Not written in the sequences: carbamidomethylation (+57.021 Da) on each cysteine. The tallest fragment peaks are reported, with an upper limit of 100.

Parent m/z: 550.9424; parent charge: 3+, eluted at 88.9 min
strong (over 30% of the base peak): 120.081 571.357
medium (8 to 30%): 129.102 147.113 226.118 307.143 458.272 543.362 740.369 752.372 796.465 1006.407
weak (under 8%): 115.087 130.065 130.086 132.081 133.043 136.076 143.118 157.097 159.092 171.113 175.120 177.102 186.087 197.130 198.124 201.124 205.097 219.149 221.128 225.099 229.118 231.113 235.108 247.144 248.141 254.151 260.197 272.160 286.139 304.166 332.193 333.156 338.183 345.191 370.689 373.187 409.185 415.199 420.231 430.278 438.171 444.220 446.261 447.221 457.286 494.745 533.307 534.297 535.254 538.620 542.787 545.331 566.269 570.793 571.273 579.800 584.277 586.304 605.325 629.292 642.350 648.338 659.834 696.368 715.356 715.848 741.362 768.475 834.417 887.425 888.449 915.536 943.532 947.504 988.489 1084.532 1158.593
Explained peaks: y1 = 147.113, y2 = 307.143, y3 = 420.231, y4 = 535.254, y5 = 648.338, y6 = 834.417, y7 = 947.504, y8++ = 542.787, y9++ = 586.304, y10++ = 659.834, y12++ = 752.372, b2 = 205.097, b3 = 333.156, y1-H2O = 129.102, y1-NH3 = 130.086, y11-NH3++ = 715.356, a2 = 177.102, int. SHL = 338.183, int. WID = 415.199, imm(F) = 120.081, imm(C(cam)) = 133.043, imm(W) = 159.092
Peptide call: FGQFSHLWIDLCK (confident, 99%)
Formula: C78H111N19O19S
Share of listed intensity explained: 42%
Bonds covered: 12 of 12
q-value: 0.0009
Observed mass: 1649.805 Da
Order taken from the database: none

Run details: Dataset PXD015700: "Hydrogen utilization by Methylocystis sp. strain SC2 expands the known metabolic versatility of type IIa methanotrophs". The sample originates from Methylocystis hydrogenophila. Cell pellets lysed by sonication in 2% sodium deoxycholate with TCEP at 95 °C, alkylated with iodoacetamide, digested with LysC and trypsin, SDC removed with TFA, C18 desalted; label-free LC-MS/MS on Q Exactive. The sample: strain: SC2; material: cells. Digestion: trypsin. Data were collected on Q Exactive.